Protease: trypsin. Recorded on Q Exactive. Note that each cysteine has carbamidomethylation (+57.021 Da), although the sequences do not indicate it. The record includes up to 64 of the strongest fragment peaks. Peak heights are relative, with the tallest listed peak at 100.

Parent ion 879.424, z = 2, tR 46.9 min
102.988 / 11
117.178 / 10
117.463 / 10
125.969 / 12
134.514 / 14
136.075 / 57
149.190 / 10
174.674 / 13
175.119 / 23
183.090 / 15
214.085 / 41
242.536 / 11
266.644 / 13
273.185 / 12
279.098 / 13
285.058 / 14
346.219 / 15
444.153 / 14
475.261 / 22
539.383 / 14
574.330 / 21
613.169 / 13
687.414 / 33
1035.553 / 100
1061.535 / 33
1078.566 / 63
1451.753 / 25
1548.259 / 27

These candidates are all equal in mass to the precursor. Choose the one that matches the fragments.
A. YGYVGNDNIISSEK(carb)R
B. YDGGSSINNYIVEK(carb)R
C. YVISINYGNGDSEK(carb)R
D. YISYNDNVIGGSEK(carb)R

Best fit: B

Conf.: 0.90
Explained peaks: 136.08 = imm. Y; 175.12 = y(1); 279.10 = b(2); 346.22 = y(2); 475.26 = y(3); 574.33 = y(4); 687.41 = y(5); 1061.54 = y(8)-NH3; 1078.57 = y(8)